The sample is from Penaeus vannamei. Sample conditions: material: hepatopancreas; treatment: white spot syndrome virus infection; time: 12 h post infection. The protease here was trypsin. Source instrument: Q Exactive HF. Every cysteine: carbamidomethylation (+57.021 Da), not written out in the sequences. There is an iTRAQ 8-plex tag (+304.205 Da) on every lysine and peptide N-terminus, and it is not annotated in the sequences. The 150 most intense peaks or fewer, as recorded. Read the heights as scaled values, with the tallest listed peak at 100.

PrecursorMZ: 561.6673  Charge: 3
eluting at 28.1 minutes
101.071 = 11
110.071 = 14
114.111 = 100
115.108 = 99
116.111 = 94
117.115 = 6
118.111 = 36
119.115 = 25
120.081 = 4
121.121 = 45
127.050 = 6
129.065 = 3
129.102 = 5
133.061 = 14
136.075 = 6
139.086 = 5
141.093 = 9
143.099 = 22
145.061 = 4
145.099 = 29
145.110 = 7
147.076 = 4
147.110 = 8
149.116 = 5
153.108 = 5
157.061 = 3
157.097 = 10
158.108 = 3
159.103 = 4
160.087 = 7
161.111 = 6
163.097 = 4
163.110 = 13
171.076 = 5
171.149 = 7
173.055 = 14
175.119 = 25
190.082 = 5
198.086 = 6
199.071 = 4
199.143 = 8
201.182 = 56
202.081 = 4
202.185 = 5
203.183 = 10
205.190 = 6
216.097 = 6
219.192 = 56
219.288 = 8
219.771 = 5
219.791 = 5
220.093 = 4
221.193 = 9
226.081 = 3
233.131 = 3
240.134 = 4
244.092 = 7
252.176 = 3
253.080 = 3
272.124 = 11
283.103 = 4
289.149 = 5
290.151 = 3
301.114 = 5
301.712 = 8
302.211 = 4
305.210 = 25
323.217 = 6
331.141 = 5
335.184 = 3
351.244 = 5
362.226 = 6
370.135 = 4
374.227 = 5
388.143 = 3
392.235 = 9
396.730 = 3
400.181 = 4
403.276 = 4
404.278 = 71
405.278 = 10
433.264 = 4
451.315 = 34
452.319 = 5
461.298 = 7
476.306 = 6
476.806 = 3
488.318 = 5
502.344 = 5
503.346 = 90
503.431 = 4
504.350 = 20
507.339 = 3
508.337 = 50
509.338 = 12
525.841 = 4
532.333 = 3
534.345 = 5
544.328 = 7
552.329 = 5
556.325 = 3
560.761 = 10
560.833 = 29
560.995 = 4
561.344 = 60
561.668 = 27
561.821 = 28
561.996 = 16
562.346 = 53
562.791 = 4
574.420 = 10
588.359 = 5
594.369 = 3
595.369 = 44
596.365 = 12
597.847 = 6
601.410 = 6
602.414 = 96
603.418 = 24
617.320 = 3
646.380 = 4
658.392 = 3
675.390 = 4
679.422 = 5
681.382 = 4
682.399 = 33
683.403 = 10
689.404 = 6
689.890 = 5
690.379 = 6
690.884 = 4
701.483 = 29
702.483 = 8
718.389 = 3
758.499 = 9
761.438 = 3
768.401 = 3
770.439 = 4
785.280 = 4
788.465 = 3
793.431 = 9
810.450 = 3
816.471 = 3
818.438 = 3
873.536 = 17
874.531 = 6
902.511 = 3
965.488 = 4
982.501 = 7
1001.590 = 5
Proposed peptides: {"VVVVGDQSSGK": "confident, 99%"}
Elemental formula: C59[13C]14H127N19[15N]2O23 | Mass error: -1.4 ppm | Bonds covered: 10 of 10
Identified fragments: 114.111 reporter ion; 115.108 reporter ion; 602.414 b3; 116.111 reporter ion; 503.346 b2; 404.278 b1; 508.337 y2; 121.121 reporter ion; 595.369 y3; 118.111 reporter ion; 451.315 y1; 682.399 y4; 701.483 b4; 561.668 parent^3; 119.115 reporter ion; 305.210 tag ion; 603.418 b3 iso1; 504.350 b2 iso1; 873.536 b6; 173.055 GD internal; 509.338 y2 iso1; 272.124 VGD internal; 101.071 imm(Q); 683.403 y4 iso1; 157.097 VG internal; 405.278 b1 iso1; 574.420 a3; 758.499 b5; 793.431 y5-17; 199.143 VV internal; 702.483 b4 iso1; 244.092 DQ internal; 171.149 VV-28 internal; 982.501 y7; 198.086 QS-18 internal; 127.050 SG-18 internal; 117.115 reporter ion; 216.097 QS internal; 452.319 y1 iso1; 1001.590 b7; 129.102 VG-28 internal; 301.114 GDQ internal; 400.181 VGDQ internal; 145.061 SG internal; 396.730 y5-18^2; 810.450 y5; 388.143 GDQS internal